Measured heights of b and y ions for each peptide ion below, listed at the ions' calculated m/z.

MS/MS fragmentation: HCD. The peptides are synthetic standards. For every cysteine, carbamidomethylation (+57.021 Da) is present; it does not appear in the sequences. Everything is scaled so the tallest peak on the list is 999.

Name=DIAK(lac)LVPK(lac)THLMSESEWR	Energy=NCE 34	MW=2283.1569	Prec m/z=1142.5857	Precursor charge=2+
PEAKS
175.119 | 329 = y1
229.118 | 317 = b2
300.155 | 108 = b3
361.198 | 175 = y2
500.271 | 406 = b4
577.273 | 103 = y4
613.356 | 75 = b5
786.877 | 129 = y12++
924.388 | 142 = y7
1037.472 | 116 = y8
1174.531 | 167 = y9
1275.579 | 147 = y10
1572.748 | 999 = y12
1671.816 | 157 = y13

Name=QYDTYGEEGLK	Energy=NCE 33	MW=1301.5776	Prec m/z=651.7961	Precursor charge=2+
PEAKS
147.113 | 260 = y1
260.197 | 96 = y2
292.129 | 74 = b2
317.218 | 353 = y3
398.198 | 37 = y7++
407.156 | 25 = b3
446.261 | 297 = y4
508.204 | 15 = b4
575.304 | 87 = y5
632.325 | 999 = y6
795.388 | 680 = y7
896.436 | 359 = y8
1011.463 | 642 = y9
1156.479 | 17 = b10
1174.526 | 123 = y10

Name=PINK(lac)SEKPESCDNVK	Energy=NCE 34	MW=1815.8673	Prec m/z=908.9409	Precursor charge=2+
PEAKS
147.113 | 609 = y1
211.144 | 709 = b2
325.187 | 999 = b3
360.224 | 457 = y3
525.303 | 761 = b4
741.378 | 433 = b6
869.473 | 442 = b7

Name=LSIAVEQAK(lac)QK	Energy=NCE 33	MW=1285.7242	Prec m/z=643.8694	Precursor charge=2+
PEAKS
147.113 | 999 = y1
201.123 | 769 = b2
275.171 | 119 = y2
314.207 | 97 = b3
385.245 | 131 = b4
475.287 | 174 = y3
487.269 | 148 = y8++
546.325 | 349 = y4
674.383 | 676 = y5
973.531 | 81 = y8

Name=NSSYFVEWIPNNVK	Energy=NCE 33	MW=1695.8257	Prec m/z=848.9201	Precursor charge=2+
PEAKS
147.113 | 169 = y1
202.082 | 236 = b2
360.224 | 82 = y3
571.320 | 999 = y5
684.404 | 115 = y6
870.483 | 101 = y7
999.526 | 147 = y8
1098.594 | 82 = y9
1245.663 | 71 = y10

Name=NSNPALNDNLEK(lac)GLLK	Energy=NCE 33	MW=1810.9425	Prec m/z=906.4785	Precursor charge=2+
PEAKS
147.113 | 446 = y1
202.082 | 221 = b2
260.197 | 999 = y2
316.125 | 132 = b3
430.302 | 95 = y4
484.215 | 59 = b5
630.419 | 122 = y5
759.461 | 84 = y6
872.545 | 38 = y7
986.588 | 103 = y8
1053.496 | 83 = b10
1101.615 | 92 = y9
1439.676 | 51 = b13

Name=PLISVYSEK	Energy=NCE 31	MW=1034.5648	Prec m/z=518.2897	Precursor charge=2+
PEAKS
147.113 | 150 = y1
211.144 | 972 = b2
276.155 | 78 = y2
324.228 | 110 = b3
356.679 | 1 = y6++
363.187 | 289 = y3
411.260 | 41 = b4
413.221 | 6 = y7++
510.329 | 18 = b5
526.251 | 280 = y4
625.319 | 128 = y5
673.392 | 22 = b6
712.351 | 663 = y6
760.424 | 2 = b7
825.435 | 999 = y7
889.467 | 1 = b8
938.519 | 415 = y8

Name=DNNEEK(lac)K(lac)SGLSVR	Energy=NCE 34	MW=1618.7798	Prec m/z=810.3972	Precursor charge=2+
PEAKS
175.119 | 500 = y1
230.077 | 253 = b2
274.187 | 127 = y2
344.120 | 107 = b3
361.219 | 361 = y3
473.163 | 89 = b4
474.303 | 92 = y4
509.798 | 53 = y8++
531.325 | 393 = y5
573.749 | 42 = b9++
618.357 | 999 = y6
802.321 | 82 = b6
818.473 | 779 = y7
1018.589 | 595 = y8
1146.491 | 349 = b9
1147.632 | 610 = y9
1276.674 | 312 = y10
1390.717 | 84 = y11

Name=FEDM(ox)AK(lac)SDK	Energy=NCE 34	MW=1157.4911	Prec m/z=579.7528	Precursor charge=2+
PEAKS
147.113 | 201 = y1
262.140 | 127 = y2
277.118 | 431 = b2
349.172 | 504 = y3
384.184 | 24 = y6++
392.145 | 196 = b3
441.697 | 27 = y7++
506.219 | 14 = y8++
539.181 | 33 = b4
549.288 | 348 = y4
610.218 | 26 = b5
620.325 | 488 = y5
767.360 | 231 = y6
810.334 | 7 = b6
882.387 | 999 = y7
1011.430 | 401 = y8

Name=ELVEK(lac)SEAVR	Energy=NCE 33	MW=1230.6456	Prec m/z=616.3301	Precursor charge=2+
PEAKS
175.119 | 194 = y1
243.134 | 391 = b2
274.187 | 57 = y2
342.202 | 43 = b3
345.224 | 142 = y3
381.211 | 66 = y6++
445.733 | 34 = y7++
471.245 | 11 = b4
474.267 | 116 = y4
479.740 | 40 = b8++
495.267 | 55 = y8++
561.299 | 739 = y5
761.415 | 612 = y6
890.458 | 999 = y7
958.473 | 7 = b8
989.526 | 623 = y8
1102.610 | 9 = y9